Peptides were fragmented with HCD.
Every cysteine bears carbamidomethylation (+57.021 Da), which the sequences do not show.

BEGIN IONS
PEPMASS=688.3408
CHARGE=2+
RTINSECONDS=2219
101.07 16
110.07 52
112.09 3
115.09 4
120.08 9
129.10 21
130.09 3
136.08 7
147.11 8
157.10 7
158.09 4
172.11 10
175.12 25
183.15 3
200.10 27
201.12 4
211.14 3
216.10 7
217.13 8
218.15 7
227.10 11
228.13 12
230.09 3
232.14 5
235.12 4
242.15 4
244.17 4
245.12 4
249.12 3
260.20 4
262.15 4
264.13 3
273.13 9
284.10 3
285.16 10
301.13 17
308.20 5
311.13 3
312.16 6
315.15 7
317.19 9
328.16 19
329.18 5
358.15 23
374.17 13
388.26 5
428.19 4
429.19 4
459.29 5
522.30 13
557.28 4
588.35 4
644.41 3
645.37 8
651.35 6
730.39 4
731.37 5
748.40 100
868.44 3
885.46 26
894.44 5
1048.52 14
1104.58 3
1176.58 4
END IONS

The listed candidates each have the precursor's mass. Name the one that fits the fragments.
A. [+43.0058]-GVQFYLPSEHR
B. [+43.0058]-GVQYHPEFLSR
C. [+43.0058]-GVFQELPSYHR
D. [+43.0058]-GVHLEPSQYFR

(B)
b and y ions matched to peaks: 5 for A, 10 for B, 3 for C and 3 for D.

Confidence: firm, 99%
Fragment annotation: 175.12 is y1, 262.15 is y2, 522.30 is y4, 651.35 is y5, 748.40 is y6, 885.46 is y7, 1048.52 is y8, 1176.58 is y9, 200.10 is b2, 328.16 is b3, 158.09 is y1-NH3, 245.12 is y2-NH3, 730.39 is y6-H2O, 731.37 is y6-NH3, 311.13 is b3-NH3, 172.11 is a2, 201.12 is internal LS, 227.10 is internal PE, 228.13 is internal VQ, 235.12 is internal HP, 273.13 is internal YH-CO, 301.13 is internal YH, 374.17 is internal PEF, 429.19 is internal QYH, 101.07 is imm(Q), 110.07 is imm(H), 112.09 is imm(R-NH3), 120.08 is imm(F), 136.08 is imm(Y)